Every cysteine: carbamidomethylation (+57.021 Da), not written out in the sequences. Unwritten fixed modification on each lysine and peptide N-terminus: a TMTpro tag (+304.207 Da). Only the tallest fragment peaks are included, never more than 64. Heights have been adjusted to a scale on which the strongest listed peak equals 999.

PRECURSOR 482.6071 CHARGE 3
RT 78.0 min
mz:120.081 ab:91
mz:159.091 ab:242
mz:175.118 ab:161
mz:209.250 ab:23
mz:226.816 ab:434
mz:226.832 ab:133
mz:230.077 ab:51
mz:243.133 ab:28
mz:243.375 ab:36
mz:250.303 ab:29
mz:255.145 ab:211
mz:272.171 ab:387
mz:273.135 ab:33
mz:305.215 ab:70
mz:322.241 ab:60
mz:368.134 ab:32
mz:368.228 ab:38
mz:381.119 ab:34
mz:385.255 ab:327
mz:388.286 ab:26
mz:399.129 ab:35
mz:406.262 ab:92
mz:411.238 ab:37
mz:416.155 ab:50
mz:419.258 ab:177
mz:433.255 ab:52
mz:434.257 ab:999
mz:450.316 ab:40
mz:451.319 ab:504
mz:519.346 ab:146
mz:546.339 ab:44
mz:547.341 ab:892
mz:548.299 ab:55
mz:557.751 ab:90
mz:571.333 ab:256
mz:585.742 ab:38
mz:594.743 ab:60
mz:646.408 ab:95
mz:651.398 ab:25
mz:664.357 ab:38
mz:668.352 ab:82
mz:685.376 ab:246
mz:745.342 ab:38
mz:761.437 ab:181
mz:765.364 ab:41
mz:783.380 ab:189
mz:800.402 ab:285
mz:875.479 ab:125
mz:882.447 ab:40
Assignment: EIVDNWLPR
How sure: 0.99
Other possibilities: none
Mods: only the fixed ones
Formula: C60[13C]7H105N15[15N]2O18
Precursor error: -0.3 ppm
Matched intensity: 70%
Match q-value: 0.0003
Species: Bdellovibrio bacteriovorus
Measured neutral mass: 1444.799 Da
Order taken from the database: none
Fragment annotation: 175.118 = y1 | 272.171 = y2 | 385.255 = y3 | 571.333 = y4 | 685.376 = y5 | 800.402 = y6 | 434.257 = b1 | 547.341 = b2 | 646.408 = b3 | 761.437 = b4 | 875.479 = b5 | 255.145 = y2-NH3 | 368.228 = y3-NH3 | 668.352 = y5-NH3 | 783.380 = y6-NH3 | 882.447 = y7-NH3 | 406.262 = a1 | 519.346 = a2 | 230.077 = int(DN) | 416.155 = int(DNW) | 159.091 = imm W | 305.215 = intact tag

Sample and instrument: The analysed material came from Bdellovibrio bacteriovorus HD100. Experimental condition: strain: HD100 and K-12 MG1655; material: cell pellet; genotype: wild type; medium: Ca/HEPES buffer. For digestion, trypsin was used. What were the spectra measured on? Orbitrap Fusion Lumos.